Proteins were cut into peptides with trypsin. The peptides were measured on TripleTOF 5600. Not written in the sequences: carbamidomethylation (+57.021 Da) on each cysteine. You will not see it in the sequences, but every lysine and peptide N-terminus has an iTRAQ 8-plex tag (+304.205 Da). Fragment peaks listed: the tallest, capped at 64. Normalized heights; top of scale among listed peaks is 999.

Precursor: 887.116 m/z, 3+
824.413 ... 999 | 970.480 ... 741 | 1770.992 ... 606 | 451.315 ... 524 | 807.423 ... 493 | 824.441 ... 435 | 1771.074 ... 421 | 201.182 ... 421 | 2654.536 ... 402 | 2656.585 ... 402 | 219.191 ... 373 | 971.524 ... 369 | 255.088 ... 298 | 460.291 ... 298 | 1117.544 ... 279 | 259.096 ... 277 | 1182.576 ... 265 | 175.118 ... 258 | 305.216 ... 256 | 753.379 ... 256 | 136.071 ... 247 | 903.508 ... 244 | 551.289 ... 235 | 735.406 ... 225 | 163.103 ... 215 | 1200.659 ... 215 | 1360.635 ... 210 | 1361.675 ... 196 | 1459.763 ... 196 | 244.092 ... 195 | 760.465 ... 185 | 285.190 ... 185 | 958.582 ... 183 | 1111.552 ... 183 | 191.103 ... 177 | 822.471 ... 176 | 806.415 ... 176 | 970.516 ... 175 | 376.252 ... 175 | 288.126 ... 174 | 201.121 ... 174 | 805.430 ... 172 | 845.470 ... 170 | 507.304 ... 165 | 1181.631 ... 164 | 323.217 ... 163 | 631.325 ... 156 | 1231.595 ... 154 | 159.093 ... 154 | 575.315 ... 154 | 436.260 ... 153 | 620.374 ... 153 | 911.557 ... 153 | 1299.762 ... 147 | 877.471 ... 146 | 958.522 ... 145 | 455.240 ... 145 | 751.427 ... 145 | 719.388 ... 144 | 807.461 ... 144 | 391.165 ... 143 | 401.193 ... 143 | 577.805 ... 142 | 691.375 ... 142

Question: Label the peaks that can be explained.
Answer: {"y1": 175.118, "whole tag": 305.216, "internal ENF": 391.165, "b1": 436.260, "y4": 460.291, "b2": 551.289, "y5": 575.315, "b4": 753.379, "b5-H2O": 806.415, "y7": 807.423, "b5": 824.413, "y8": 970.480, "b8-H2O": 1111.552, "y9": 1117.544, "b9-H2O": 1182.576, "y10": 1231.595, "y11": 1360.635}

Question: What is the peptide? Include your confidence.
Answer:
1. MDTTAFGTAVENFYMTDAITR [0.99]